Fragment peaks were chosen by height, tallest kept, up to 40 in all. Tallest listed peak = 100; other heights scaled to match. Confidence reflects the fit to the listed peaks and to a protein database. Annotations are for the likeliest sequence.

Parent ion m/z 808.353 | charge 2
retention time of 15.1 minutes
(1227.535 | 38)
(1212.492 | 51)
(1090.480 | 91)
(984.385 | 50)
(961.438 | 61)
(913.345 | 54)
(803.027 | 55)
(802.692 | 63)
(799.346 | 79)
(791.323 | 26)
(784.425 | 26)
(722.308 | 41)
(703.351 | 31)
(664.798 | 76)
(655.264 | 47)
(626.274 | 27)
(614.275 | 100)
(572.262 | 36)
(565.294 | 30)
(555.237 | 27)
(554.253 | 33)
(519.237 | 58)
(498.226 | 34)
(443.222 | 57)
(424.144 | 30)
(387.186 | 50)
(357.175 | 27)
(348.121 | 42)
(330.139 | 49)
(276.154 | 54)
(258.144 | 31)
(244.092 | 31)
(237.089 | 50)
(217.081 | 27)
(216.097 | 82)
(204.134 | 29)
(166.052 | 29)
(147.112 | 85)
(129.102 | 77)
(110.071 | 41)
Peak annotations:
147.112	y1
276.154	y2
519.237	y4
703.351	y6
961.438	y8
1090.480	y9
1227.535	y10
614.275	y10(2+)
664.798	y11(2+)
722.308	y12(2+)
655.264	b6
913.345	b8
984.385	b9
1212.492	b11
129.102	y1-18
258.144	y2-18
387.186	y3-17
799.346	parent-18(2+)
216.097	internal DQ-28
217.081	internal TD
244.092	internal DQ
357.175	internal LDQ
110.071	immonium H
Proposed sequence: ATDTHEEEALDQEK
Match probability: 99%
PTMs: none
Formula: C65H102N18O30
Explained intensity: 67%
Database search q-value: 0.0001
Precursor neutral mass: 1614.691 Da
Cleavage: one end was not made by the enzyme

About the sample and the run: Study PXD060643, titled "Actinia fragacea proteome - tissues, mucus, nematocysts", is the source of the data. The analysed material came from Actinia fragacea. Recorded for this sample: extract: SDT buffer protein extract, trypsin digest. Enzyme used for proteolysis: trypsin. Fragmentation: HCD; instrument: Q Exactive HF.